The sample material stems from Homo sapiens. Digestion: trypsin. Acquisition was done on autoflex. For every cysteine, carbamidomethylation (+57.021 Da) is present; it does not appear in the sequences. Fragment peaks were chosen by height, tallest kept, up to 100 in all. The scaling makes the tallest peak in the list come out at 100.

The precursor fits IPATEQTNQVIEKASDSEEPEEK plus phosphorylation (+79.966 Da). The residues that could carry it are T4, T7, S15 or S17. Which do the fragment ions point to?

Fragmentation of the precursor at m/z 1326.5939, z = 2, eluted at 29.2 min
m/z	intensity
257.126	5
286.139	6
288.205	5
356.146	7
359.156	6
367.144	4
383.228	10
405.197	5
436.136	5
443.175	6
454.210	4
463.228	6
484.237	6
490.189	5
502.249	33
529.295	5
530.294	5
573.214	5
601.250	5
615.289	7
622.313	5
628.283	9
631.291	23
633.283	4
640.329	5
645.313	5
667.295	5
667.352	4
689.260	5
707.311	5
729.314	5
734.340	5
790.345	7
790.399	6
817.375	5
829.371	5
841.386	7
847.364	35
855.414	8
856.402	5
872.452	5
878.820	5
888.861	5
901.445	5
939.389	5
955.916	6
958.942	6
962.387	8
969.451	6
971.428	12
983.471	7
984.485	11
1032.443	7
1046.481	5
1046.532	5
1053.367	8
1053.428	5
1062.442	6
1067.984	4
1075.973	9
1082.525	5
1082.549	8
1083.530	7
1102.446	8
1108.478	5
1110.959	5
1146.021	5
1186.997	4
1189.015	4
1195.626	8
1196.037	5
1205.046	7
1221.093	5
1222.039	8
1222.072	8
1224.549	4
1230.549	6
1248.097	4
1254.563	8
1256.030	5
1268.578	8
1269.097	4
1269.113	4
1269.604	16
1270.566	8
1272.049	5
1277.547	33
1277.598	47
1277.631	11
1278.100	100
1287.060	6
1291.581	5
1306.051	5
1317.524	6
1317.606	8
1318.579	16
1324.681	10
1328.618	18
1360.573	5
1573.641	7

It is S15, and not S17, that fits y7 at 847.364 and y8 at 962.387. Take b8 at 855.414, b11 at 1195.626 and b12 at 1324.681: this evidence fits S15 and not T7. With the modification on S15 there is a fit to b4 at 383.228, b8 at 855.414 and b12 at 1324.681; with it on T4 there is not. The modification is located at S15, i.e. IPATEQTNQVIEKAS[Phospho]DSEEPEEK.

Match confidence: very strong
Marked peaks:
- 405.197: y3
- 502.249: y4
- 631.291: y5
- 847.364: y7
- 962.387: y8
- 383.228: b4
- 640.329: b6
- 855.414: b8
- 983.471: b9
- 1082.549: b10
- 1195.626: b11
- 1324.681: b12
- 1075.973: b19 2+
- 1189.015: b21 2+
- 484.237: y4-H2O
- 1102.446: y10-H3PO4
- 1230.549: y11-H3PO4
- 1062.442: y18-NH3 2+
- 622.313: b6-H2O
- 1277.598: p-H3PO4 2+
- 1317.606: p-H2O 2+
- 356.146: internal-EEP
- 359.156: internal-TEQ
- 443.175: internal-SEEP
- 1278.100: p-H3PO4 2+ 13C